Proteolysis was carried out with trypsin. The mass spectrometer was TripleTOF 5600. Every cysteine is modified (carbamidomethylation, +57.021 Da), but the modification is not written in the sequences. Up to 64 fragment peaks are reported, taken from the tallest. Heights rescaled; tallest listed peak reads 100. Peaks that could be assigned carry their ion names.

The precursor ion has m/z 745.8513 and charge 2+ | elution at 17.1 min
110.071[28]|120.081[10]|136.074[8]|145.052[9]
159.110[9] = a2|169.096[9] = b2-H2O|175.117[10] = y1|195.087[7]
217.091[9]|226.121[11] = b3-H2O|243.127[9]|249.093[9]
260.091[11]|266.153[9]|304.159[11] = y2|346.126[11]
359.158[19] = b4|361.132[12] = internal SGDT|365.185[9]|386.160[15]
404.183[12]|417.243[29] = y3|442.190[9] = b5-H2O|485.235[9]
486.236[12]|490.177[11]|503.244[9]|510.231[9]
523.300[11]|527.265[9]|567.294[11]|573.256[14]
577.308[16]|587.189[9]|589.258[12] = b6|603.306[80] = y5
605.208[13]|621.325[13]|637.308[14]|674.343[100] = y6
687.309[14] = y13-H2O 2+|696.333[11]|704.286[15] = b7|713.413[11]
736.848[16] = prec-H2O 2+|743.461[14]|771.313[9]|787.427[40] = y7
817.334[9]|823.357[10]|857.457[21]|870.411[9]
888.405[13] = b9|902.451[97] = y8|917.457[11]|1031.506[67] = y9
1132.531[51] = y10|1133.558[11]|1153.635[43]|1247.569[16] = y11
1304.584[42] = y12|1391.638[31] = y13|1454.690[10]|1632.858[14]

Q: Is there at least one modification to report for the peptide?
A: No, none.

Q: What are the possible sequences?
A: VSGDTEDLAGEIER, almost certain, 99%